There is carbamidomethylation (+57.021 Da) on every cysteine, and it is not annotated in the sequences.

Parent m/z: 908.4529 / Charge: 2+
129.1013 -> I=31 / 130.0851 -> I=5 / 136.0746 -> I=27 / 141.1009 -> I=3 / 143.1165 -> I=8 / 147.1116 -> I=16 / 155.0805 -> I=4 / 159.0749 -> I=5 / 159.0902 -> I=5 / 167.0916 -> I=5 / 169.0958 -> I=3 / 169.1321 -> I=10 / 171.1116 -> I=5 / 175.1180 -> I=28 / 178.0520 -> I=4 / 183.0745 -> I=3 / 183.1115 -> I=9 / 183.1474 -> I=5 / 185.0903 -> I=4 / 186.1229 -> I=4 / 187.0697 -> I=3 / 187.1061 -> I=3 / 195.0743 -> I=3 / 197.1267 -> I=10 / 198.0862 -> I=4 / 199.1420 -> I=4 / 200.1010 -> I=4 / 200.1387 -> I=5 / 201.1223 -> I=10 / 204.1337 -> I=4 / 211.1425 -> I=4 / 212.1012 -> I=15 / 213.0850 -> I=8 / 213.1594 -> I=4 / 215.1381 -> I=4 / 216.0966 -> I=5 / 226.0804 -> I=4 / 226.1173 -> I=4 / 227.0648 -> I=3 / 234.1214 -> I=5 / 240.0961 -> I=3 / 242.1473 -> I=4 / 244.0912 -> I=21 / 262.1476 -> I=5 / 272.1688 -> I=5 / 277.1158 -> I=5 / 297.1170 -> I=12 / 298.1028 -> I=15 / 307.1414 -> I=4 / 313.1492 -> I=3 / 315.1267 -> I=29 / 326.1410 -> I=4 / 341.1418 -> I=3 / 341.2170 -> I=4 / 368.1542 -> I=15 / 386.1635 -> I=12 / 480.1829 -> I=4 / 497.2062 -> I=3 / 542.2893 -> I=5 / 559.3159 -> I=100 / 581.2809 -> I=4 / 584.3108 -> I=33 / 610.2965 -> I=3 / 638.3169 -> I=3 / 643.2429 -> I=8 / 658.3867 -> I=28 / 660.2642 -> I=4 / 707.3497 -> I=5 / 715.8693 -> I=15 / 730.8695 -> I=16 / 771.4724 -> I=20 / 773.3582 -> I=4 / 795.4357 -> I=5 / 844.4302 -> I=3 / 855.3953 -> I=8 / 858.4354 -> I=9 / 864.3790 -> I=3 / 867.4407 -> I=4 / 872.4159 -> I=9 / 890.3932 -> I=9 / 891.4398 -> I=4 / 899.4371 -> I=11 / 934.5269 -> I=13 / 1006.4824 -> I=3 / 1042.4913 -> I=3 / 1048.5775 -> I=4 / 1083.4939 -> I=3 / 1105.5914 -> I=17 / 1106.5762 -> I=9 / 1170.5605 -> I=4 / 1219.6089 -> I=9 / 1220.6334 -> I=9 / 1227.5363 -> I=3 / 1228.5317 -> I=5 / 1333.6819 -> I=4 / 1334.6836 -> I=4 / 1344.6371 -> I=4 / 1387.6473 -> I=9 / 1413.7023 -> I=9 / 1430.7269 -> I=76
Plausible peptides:
1) QDAAPNNGNYIVPSLSR	almost certain
Molecular formula: C77H122N24O27
Explained intensity: 61%
Bond coverage: 13 of 16
Protein: Uncharacterized protein (PTTT1_LOCUS55555, A0A8J9X804)
Position in protein: 339-355
Species: Phaeodactylum tricornutum
Residues the ladder does not order: P13-L15
Peak identities: y5 (559.3159), y13 (1430.7269), b3 (315.1267), y6 (658.3867), y1 (175.1180), Imm-Y (136.0746), b2 (244.0912), y7 (771.4724), y10 (1105.5914), y13++ (715.8693), b4-H2O (368.1542), internal PN (212.1012), b3-NH3 (298.1028), y8 (934.5269), b4 (386.1635), b3-H2O (297.1170), p-H2O++ (899.4371), internal VP (197.1267), internal VP-CO (169.1321), internal SL (201.1223), y13-NH3 (1413.7023), internal SL-H2O (183.1115), internal DA-CO (159.0749), y2 (262.1476), a2 (216.0966), y13-NH3++ (707.3497), y5-NH3 (542.2893), internal PS (185.0903), y12 isotope (1334.6836), y12 (1333.6819), internal IV (213.1594), internal PNN (326.1410), y9 (1048.5775), b2-H2O (226.0804), internal AP (169.0958), internal PNNGN (497.2062), b2-NH3 (227.0648), internal DA (187.0697), y16++ (844.4302), internal AP-CO (141.1009)

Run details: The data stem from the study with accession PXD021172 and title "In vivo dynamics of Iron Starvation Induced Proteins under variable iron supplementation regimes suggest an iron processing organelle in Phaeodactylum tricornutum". Biological source: Phaeodactylum tricornutum. Experimental condition: material: cells. Digestion was done with trypsin. Mass spectrometer: Q Exactive Plus.